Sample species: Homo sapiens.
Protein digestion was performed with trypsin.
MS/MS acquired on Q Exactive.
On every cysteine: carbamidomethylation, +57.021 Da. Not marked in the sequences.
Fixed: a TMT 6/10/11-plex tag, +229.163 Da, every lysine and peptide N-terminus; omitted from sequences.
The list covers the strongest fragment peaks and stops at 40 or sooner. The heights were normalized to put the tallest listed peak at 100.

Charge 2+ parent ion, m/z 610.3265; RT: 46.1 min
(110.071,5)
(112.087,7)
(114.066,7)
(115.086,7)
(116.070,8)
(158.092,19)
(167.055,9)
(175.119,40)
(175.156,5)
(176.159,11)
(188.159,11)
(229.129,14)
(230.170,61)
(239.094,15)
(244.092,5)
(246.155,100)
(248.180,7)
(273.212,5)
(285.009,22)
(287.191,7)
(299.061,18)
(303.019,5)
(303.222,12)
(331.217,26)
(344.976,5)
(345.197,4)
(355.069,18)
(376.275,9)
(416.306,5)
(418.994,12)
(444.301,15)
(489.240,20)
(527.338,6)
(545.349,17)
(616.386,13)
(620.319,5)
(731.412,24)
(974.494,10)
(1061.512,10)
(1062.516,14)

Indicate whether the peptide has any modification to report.
No modification to report.

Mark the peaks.
112.087	immonium R-NH3
158.092	y1-NH3
175.119	y1
229.129	y2-NH3
230.170	intact tag
244.092	int DQ
246.155	y2
303.222	a1
331.217	b1
416.306	a2
444.301	b2
489.240	y4
527.338	b3-H2O
545.349	b3
616.386	b4
731.412	b5
974.494	b7

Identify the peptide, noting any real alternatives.
TLTADQDAR - 99%